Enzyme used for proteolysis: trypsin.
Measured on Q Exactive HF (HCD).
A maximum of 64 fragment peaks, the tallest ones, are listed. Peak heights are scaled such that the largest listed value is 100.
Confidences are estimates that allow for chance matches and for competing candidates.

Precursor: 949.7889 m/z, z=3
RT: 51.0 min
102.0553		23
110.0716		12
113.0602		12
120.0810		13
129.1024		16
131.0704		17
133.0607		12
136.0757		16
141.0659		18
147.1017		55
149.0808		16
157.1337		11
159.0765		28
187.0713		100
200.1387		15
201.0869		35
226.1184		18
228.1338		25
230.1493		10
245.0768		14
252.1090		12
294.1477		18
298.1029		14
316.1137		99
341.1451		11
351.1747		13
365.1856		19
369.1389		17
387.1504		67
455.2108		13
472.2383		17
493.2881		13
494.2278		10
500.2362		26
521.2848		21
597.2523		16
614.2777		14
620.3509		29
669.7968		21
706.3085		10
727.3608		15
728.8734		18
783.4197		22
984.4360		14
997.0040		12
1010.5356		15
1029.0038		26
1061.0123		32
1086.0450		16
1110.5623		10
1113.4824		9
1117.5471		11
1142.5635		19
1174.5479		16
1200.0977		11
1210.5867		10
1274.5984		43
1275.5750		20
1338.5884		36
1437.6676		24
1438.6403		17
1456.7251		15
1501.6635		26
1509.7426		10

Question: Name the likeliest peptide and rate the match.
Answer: ADEALNIGLVNHVYPQETLM[+15.9949]EEAM[+15.9949]K
Estimated confidence: almost certain, 99%

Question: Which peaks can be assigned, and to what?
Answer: 294.1477: y2, 365.1856: y3, 494.2278: y4, 984.4360: y8, 1113.4824: y9, 1338.5884: y11, 669.7968: y11²⁺, 1501.6635: y12, 1061.0123: y18²⁺, 1117.5471: y19²⁺, 187.0713: b2, 316.1137: b3, 387.1504: b4, 500.2362: b5, 614.2777: b6, 727.3608: b7, 129.1024: y1-H2O, 230.1493: y2-CH4SO, 706.3085: y6-CH4SO, 1274.5984: y11-CH4SO, 1029.0038: y18-CH4SO²⁺, 298.1029: b3-H2O, 369.1389: b4-H2O, 597.2523: b6-NH3, 159.0765: a2, 472.2383: a5, 200.1387: int(LN-CO), 201.0869: int(EA), 226.1184: int(PQ), 228.1338: int(LN), 245.0768: int(DE), 252.1090: int(NH), 351.1747: int(VNH), 102.0553: E immonium, 110.0716: H immonium, 136.0757: Y immonium

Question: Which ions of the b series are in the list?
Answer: b2, b3, b4, b5, b6 and b7.

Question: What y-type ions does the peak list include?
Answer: y2, y3, y4, y8, y9, y11, y12, y18 and y19.